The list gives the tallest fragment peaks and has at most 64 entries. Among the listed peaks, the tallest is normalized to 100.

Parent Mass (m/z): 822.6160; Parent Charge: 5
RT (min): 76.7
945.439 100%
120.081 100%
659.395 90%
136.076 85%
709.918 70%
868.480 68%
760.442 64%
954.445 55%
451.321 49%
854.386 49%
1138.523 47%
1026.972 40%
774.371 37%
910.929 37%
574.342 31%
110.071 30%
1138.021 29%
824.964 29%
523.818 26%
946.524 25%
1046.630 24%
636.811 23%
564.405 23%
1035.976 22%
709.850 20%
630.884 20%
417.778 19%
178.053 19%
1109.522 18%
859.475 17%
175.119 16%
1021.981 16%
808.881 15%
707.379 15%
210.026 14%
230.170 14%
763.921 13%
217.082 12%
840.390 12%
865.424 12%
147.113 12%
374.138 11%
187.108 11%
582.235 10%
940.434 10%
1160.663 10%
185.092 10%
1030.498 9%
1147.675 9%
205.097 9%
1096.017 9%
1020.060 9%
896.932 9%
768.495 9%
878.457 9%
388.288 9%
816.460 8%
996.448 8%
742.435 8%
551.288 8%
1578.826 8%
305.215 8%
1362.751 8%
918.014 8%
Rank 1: [+42.0106]-MEAAHSK[+304.2071]STEEC[+57.0215]LSYFGVSETTGLTPDQVK[+304.2071]R
Assignment confidence: 0.99
Close rivals: none in contention
Modifications: acetylation on the N-terminus, a TMTpro tag on K7, carbamidomethylation on C12 and a TMTpro tag on K30 | Chemical formula: C164[13C]14H284N42[15N]4O60S2 | Matched intensity: 78% | Source protein: Sarcoplasmic/endoplasmic reticulum calcium ATPase 1 (Atp2a1, Q8R429) | Protein positions: 1-31 | Neutral mass: 4108.044 Da
Marked peaks:
110.071	immonium H
120.081	immonium F
136.076	immonium Y
175.119	y1
187.108	int. VS
205.097	int. FG
217.082	int. SE
305.215	tag ion
374.138	b3
417.778	y4^2+
523.818	y6^2+
551.288	b7^2+
574.342	y7^2+
582.235	b5
630.884	y8^2+
636.811	b9-17^2+
659.395	y9^2+
709.850	b10^2+
709.918	y10^2+
760.442	y11^2+
774.371	b11^2+
824.964	y12^2+
854.386	b12^2+
859.475	y13-18^2+
868.480	y13^2+
910.929	b13^2+
918.014	y14^2+
945.439	b14-18^2+
946.524	y15^2+
954.445	b14^2+
1020.060	y16^2+
1026.972	b15-18^2+
1035.976	b15^2+
1046.630	y6
1138.021	b17^2+
1138.523	b17^2+ isotope
1147.675	y7

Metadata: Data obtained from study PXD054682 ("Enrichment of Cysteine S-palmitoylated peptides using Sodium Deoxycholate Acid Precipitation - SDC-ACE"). The study's record names Acyrthosiphon pisum and Mus musculus. Conditions of this sample: material: tissue membrane protein fraction (pooled TMT mix of six tissues); tmt channels: kidney, heart, brain, liver, brown adipose tissue, white adipose tissue (2 replicates each), tissue mixture; extract: SDC-ACE enriched de-palmitoylated peptides; method: TMTpro labelling, high pH RP fractionation, Orbitrap Exploris 480, HCD; fraction: high pH fraction 04. Digested with trypsin. Peptide fragmentation: HCD.